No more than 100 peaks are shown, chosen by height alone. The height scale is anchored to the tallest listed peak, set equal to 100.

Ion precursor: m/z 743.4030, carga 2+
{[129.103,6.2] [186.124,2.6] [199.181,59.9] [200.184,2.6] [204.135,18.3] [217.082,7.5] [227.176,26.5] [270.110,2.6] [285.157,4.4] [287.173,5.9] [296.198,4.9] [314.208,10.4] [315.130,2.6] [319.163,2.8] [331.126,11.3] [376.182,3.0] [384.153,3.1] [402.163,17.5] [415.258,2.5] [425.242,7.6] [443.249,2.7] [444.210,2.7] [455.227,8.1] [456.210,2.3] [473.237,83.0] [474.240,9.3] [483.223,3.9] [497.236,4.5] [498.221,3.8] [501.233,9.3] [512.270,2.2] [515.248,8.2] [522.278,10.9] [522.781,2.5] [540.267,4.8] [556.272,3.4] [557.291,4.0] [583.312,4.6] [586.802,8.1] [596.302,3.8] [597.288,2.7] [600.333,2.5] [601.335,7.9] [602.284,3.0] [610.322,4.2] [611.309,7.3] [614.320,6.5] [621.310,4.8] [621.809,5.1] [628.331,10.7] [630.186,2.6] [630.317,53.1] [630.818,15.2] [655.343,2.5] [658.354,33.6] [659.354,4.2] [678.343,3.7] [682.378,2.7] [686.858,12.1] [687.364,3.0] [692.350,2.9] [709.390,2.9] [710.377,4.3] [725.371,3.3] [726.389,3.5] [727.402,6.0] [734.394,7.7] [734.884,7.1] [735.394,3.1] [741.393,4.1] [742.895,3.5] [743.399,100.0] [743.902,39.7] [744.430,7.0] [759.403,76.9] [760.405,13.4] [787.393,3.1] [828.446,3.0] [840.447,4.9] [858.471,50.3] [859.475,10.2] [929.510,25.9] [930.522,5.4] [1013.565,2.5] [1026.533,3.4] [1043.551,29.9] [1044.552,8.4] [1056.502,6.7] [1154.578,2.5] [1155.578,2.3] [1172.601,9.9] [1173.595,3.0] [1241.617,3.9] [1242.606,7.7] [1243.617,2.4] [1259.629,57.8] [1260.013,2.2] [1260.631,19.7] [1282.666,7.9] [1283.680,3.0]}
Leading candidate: LISENAVTGKPGDGK - tentative, 50% / IISENAVTGKPGDGK - tentative, 50%
I/L variants: identical fragment masses.
Observed mass: 1484.791 Da
Assigned peaks (top candidate):
prec 2+: 743.40
y5: 473.24
y8: 759.40
a2: 199.18
y13: 1259.63
y13 2+: 630.32
y9: 858.47
prec 2+ 13C: 743.90
y7: 658.35
y11: 1043.55
b2: 227.18
y10: 929.51
y13 13C: 1260.63
y2: 204.14
int(SENA): 402.16
y13 2+ 13C: 630.82
y8 13C: 760.41
y14 2+: 686.86
int(SEN): 331.13
y11 2+: 522.28
b6: 628.33
b3: 314.21
y9 13C: 859.48
y12: 1172.60
y5 13C: 474.24
y11 13C: 1044.55
y5-H2O: 455.23
y12 2+: 586.80
b13: 1282.67
y6: 601.34
prec-H2O 2+: 734.39
y13-NH3: 1242.61
b4-H2O: 425.24
int(SE): 217.08
b6-NH3: 611.31
prec-NH3 2+: 734.88
y1-H2O: 129.10
b7: 727.40
int(TGK): 287.17
y13-NH3 2+: 621.81
b3-H2O: 296.20
y13-H2O 2+: 621.31
b5-NH3: 540.27
int(NAV): 285.16
b7-NH3: 710.38
b6-H2O: 610.32
y7 13C: 659.35
y8-H2O: 741.39
b5: 557.29
y13-H2O: 1241.62
y14-NH3 2+: 678.34
y11-NH3: 1026.53
y12 13C: 1173.60
y4: 376.18
y14 2+ 13C: 687.36
b8: 828.45
b7-H2O: 709.39
y3: 319.16
int(ISEN): 444.21
b4: 443.25
a2 13C: 200.18
y2-H2O: 186.12
int(PGD): 270.11
int(ENA): 315.13
y12-H2O: 1154.58
a6: 600.33
b10: 1013.57
a4: 415.26
y11 2+ 13C: 522.78
y13-NH3 13C: 1243.62
y5-NH3: 456.21
y12-H2O 13C: 1155.58

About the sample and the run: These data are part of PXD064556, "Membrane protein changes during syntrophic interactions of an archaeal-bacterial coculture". Species listed for the study: Nitratidesulfovibrio vulgaris str. Hildenborough and Methanococcus maripaludis S2. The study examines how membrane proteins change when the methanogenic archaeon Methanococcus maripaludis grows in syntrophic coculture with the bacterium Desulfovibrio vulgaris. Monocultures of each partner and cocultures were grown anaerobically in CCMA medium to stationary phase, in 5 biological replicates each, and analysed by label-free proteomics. Conditions of this sample: material: whole cells; medium: CCMA medium, anaerobic, 37 °C; time: stationary phase. enzyme=trypsin. Instrument: Orbitrap Exploris 480 (fragmentation by HCD).